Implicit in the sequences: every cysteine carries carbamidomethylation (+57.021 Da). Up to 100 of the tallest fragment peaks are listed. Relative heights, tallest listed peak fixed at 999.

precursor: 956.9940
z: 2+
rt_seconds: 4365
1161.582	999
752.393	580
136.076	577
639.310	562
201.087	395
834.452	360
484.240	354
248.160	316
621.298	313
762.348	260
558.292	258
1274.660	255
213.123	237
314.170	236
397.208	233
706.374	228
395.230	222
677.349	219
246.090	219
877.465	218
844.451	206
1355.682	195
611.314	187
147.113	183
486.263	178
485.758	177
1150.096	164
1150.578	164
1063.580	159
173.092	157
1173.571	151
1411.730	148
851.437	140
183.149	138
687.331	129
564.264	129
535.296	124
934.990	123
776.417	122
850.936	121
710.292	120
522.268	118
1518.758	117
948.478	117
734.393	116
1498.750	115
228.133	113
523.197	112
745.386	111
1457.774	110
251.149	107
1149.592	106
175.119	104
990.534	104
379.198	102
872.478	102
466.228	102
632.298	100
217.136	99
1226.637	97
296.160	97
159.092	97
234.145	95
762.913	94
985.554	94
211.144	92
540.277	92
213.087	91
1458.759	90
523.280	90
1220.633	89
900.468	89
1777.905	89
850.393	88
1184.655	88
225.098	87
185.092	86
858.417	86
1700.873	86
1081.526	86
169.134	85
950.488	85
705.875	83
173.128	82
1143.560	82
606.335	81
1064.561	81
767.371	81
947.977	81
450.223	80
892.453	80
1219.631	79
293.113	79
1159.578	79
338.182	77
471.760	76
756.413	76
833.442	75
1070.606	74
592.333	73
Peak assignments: 147.113 is y1, 234.145 is y2, 450.223 is y4, 564.264 is y5, 677.349 is y6, 776.417 is y7, 877.465 is y8, 990.534 is y9, 947.977 is p-H2O²⁺, 948.478 is p-NH3²⁺
Assignment: HPMSQLSAAITVLNSESK
Reliability: 0.90
Also possible: none found
PTMs: none
Formula: C81H137N23O28S
Calculated monoisotopic mass: 1911.9724 Da
Matched intensity: 9%
Cleavages seen: 8 of 17
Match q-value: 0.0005
Protein: Citrate synthase (PSYICH_LOCUS8557, A0A9P0CYN4)
Protein positions: 166-183
Protein's organism: Psylliodes chrysocephalus
Measured neutral mass: 1911.973 Da

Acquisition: Material from Psylliodes chrysocephalus was analysed. Conditions of this sample: material: whole body, adult females (pool of 4). The proteins had been digested by trypsin. Peptides were fragmented with HCD and the spectra were recorded on Q Exactive.